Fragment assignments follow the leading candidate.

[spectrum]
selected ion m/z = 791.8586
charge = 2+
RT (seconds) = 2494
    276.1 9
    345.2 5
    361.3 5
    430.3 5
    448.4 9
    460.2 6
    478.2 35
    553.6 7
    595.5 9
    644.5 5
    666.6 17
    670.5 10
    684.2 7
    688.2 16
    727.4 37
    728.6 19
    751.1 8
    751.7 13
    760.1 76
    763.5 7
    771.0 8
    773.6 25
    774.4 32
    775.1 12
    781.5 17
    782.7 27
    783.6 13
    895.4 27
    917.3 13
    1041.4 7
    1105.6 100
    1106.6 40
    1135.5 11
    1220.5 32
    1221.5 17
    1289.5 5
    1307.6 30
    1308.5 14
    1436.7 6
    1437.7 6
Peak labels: 361.3 y3 +TIK, 595.5 y5 +M(ox)S, 781.5 y7 +DA, 895.4 y8 +N, 1105.6 y10 +PL, 553.6 y10(2+), 1220.5 y11 +D, 1307.6 y12 +S, 276.1 b2 +M(ox)Q, 478.2 b4 +SD, 688.2 b6 +PL, 917.3 b8 +ND, 1135.5 b10 +AM(ox), 1436.7 b13 +STI, 430.3 y4-H2O, 763.5 y7-H2O, 1289.5 y12-H2O, 345.2 b3-H2O, 460.2 b4-H2O, 774.4 a7, 448.4 y4 or y8(2+), 782.7 prec-H2O(2+), 1106.6 y10 iso1, 1221.5 y11 iso1, 1308.5 y12 iso1, 1437.7 b13 iso1
Interpretation: M(ox)QSDPLNDAM(ox)STIK (confidence 99%)
Modifications: oxidation on M1 and oxidation on M10 | Calculated mass: 1581.7015 Da | Precursor mass error: +0.7 ppm | Bonds covered: 10 of 13 | Protein: Small ribosomal subunit protein uS8 (rps8p, R9T5J3) | Residues: 1-14 | Stretches of unproven order: M1-Q2, P5-L6, T12-I13

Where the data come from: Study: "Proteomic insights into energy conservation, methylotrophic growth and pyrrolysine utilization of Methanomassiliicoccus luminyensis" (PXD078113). Taxonomy: Methanomassiliicoccus luminyensis B10. The sample: strain: B10 (DSM 25720); material: cell pellet; medium: Mpt1 medium with 16.7 mM trimethylamine; setting: anoxic batch culture, H2/CO2 80:20, 37 °C, dark; time: early exponential growth phase; extract: whole-cell protein, SDS-PAGE in-gel digest. Peptides were produced with trypsin as the protease. Tandem mass spectra were obtained on LTQ Orbitrap by means of CID fragmentation. Low-resolution MS/MS; allow 0.5 m/z on fragment masses.